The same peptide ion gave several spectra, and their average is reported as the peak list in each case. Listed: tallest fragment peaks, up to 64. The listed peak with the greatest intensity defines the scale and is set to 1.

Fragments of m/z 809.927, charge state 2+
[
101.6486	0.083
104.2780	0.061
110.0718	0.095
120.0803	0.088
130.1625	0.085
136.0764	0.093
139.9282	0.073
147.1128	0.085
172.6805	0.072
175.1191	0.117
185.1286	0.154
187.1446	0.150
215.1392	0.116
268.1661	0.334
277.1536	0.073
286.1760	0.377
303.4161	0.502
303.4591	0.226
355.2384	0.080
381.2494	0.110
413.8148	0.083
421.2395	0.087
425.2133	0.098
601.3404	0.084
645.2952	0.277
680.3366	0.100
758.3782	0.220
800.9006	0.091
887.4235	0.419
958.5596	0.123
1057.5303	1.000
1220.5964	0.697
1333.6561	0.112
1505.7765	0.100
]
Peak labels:
imm(Y) 136.08
y1 175.12
b2 185.13
internal TL-CO 187.14
internal TL 215.14
b3-H2O 268.17
internal LY 277.15
b3 286.18
b4-H2O 381.25
y3 425.21
b6-H2O 601.34
y5 645.30
y6 758.38
y7 887.42
y9 1057.53
y10 1220.60
y13 1505.78
Leading candidate: IATLYGIELGYYSR - 0.99
PTMs: none | Formula: C76H115N17O22 | Backbone bonds with an ion: 10 of 13 | Organism: Escherichia coli | Residues whose order the peaks leave open: G6-I7, G10-Y11, Y12-S13

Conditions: Organism(s): Escherichia coli. Tandem mass spectra were obtained by HCD.